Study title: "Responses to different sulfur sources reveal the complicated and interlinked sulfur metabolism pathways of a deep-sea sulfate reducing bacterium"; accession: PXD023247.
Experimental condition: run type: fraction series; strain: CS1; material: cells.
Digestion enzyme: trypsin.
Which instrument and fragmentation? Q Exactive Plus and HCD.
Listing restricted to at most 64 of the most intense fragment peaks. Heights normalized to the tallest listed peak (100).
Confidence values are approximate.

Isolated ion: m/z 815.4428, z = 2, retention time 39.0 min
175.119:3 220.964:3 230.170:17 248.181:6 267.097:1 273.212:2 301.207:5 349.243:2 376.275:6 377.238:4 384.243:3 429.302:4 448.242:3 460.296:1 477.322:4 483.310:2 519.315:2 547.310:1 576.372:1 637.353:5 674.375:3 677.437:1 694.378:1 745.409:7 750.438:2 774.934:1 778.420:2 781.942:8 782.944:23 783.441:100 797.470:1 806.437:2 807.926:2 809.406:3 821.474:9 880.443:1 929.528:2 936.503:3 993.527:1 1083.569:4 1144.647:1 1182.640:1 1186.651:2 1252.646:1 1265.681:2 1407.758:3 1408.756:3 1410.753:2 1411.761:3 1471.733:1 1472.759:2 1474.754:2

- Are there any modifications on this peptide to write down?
  Yes. Modification(s): a TMT 6/10/11-plex tag on the N-terminus, oxidation on M2, carbamidomethylation on C8 and a TMT 6/10/11-plex tag on K10.

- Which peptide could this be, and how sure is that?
  - [+229.1629]-AM[+15.9949]VFDAIC[+57.0215]TK[+229.1629] | 0.99

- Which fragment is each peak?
  - tag ion, 230.170
- a1, 273.212
- b1, 301.207
- y1, 376.275
- b2-CH4SO, 384.243
- b2, 448.242
- y2-NH3, 460.296
- y2, 477.322
- b3-CH4SO, 483.310
- a3, 519.315
- b3, 547.310
- y3, 637.353
- b4, 694.378
- b5-CH4SO, 745.409
- y4, 750.438
- prec-CH4SO++, 783.441
- prec-H2O++, 806.437
- b5, 809.406
- y5, 821.474
- b6, 880.443
- b7-CH4SO, 929.528
- y6, 936.503
- b7, 993.527
- y7, 1083.569
- y8, 1182.640
- y9-CH4SO, 1265.681

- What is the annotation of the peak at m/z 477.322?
  m/z 477.322 corresponds to y2, i.e. the last 2 residues (TK), charge 1+.

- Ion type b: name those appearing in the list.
  b1, b2, b3, b4, b5, b6 and b7.

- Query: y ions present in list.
  y1, y2, y3, y4, y5, y6, y7 and y8.